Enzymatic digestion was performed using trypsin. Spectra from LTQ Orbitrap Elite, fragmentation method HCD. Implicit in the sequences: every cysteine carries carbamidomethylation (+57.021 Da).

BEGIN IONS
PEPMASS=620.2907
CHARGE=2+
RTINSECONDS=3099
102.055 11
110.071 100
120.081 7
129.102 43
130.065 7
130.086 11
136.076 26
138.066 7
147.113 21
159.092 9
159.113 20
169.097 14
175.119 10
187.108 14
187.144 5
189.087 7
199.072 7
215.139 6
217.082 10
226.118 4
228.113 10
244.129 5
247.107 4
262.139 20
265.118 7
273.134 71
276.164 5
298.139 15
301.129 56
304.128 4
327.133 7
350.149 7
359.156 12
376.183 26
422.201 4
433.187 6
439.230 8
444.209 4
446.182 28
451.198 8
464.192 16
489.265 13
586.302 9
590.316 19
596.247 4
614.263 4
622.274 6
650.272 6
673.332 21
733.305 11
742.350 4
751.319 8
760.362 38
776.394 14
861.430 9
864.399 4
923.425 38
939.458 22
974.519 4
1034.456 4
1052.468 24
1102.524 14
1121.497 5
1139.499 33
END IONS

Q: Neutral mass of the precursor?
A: Using (m/z − 1.00728) × 2, the mass is 1238.567 Da.

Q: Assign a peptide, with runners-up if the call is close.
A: HYYWTLNDK
Reliability: 99%

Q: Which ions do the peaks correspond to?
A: H immonium = 110.071, y1-H2O = 129.102, y1-NH3 = 130.086, Y immonium = 136.076, y1 = 147.113, W immonium = 159.092, int. TL-CO = 187.144, int. TL = 215.139, y2-H2O = 244.129, y2 = 262.139, a2 = 273.134, b2 = 301.129, int. YY = 327.133, int. YW = 350.149, y3-NH3 = 359.156, y3 = 376.183, int. YWT-H2O = 433.187, int. TLND = 444.209, b3-H2O = 446.182, int. YWT = 451.198, b3 = 464.192, y4 = 489.265, y5 = 590.316, int. YYWT = 614.263, a4 = 622.274, b4 = 650.272, b5-H2O = 733.305, b5 = 751.319, y6 = 776.394, b6 = 864.399, y7 = 939.458, y8 = 1102.524

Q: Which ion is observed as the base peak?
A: m/z 110.071: H immonium, the immonium ion of histidine.